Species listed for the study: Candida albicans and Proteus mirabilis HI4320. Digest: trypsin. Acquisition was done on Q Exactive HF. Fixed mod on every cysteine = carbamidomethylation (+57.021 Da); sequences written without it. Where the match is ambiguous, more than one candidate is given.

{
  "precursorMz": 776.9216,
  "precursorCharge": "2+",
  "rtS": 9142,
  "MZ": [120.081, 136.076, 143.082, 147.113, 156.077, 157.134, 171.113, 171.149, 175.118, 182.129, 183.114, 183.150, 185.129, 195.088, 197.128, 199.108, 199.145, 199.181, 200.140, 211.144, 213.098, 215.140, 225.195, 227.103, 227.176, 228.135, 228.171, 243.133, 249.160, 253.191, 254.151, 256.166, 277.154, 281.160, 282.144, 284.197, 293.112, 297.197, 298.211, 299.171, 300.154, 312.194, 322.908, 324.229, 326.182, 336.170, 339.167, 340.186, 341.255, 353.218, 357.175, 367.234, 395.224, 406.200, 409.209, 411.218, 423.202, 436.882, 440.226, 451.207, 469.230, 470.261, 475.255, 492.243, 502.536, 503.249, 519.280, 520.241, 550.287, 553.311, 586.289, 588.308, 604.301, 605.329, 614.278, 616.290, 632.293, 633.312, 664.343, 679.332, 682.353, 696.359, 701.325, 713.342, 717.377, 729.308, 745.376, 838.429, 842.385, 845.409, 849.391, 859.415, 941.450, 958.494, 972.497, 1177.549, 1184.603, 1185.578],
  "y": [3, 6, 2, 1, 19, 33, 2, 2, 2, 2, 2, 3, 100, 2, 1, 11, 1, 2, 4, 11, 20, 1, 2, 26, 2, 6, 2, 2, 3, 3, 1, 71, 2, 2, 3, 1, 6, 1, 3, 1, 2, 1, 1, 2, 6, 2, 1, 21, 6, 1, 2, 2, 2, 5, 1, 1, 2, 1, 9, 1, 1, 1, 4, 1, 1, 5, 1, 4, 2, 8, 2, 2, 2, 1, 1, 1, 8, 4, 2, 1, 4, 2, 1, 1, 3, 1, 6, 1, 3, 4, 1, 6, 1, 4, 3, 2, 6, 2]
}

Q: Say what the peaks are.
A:
y1 +H 156.077
y2 +G 213.098
y3 +I 326.182
y4 +N 440.226
y5 +L 553.311
y6 +E 682.353
y7 +Y 845.409
y8 +L 958.494
y10 +PE 1184.603
b2 +IA 185.129
b3 +A 256.166
y2-H2O 195.088
y4-NH3 423.202
y6-H2O 664.343
a2 157.134
a3 228.171
internal AA 143.082
internal IG 171.113
internal LP-CO 183.150
internal PE-CO 199.108
internal LN-CO 200.140
internal LP 211.144
internal EL-CO 215.140
internal PE 227.103
internal LN 228.135
internal EL 243.133
internal LY-CO 249.160
internal LY 277.154
internal YE 293.112
internal ELN-H2O 339.167
internal LPE 340.186
internal AALP 353.218
internal ELN 357.175
internal ELY 406.200
internal ELNI 470.261
internal PELY 503.249
internal LYEL 519.280
internal YELN 520.241
internal PELYE 632.293
internal PELYEL 745.376
imm. Y 136.076

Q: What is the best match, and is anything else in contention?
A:
1. IAALPELYELNIGH - 0.99

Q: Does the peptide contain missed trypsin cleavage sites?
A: No site was missed.